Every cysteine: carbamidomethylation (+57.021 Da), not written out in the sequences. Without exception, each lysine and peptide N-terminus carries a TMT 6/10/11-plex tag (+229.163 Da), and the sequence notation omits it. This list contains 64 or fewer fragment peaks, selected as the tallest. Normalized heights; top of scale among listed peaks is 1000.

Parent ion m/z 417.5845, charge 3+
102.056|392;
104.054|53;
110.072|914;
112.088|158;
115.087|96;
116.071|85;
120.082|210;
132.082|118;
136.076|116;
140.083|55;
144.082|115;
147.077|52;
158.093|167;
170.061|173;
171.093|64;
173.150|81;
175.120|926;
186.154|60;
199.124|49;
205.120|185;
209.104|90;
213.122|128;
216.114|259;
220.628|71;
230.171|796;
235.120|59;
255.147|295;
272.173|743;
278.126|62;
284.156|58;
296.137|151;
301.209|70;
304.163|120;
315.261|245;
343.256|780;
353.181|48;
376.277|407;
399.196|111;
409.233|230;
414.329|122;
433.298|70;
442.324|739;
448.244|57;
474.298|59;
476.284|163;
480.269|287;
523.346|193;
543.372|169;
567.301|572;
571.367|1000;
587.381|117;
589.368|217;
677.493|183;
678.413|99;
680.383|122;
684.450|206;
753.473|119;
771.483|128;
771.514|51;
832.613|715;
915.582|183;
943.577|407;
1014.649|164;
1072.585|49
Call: LVELSAHPR
Confidence: 0.99
Molecular formula: C53[13C]4H96N15[15N]O15; Calculated mass: 1249.7346 Da; Precursor error: -2.3 ppm; Intensity explained: 65%; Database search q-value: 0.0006; Species: Cupriavidus necator
Explained peaks:
m/z 571.367: b3
m/z 175.120: y1
m/z 110.072: immonium H
m/z 230.171: intact tag
m/z 343.256: b1
m/z 272.173: y2
m/z 442.324: b2
m/z 567.301: y5
m/z 102.056: immonium E
m/z 255.147: y2-NH3
m/z 480.269: y4
m/z 315.261: a1
m/z 409.233: y3
m/z 684.450: b4
m/z 205.120: y3²⁺
m/z 543.372: a3
m/z 158.093: y1-NH3
m/z 112.088: immonium R-NH3
m/z 296.137: internal-SAH
m/z 771.483: b5
m/z 414.329: a2
m/z 680.383: y6
m/z 753.473: b5-H2O
m/z 209.104: internal-AH
m/z 278.126: internal-SAH-H2O
m/z 235.120: internal-HP
m/z 284.156: y5²⁺

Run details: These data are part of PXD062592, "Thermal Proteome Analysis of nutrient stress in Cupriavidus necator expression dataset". Sample from Cupriavidus necator H16. The enzyme used for digestion was trypsin. MS used: Q Exactive. These are deconvoluted peaks, so an ion of higher charge, the precursor included, can appear at its 1+ m/z.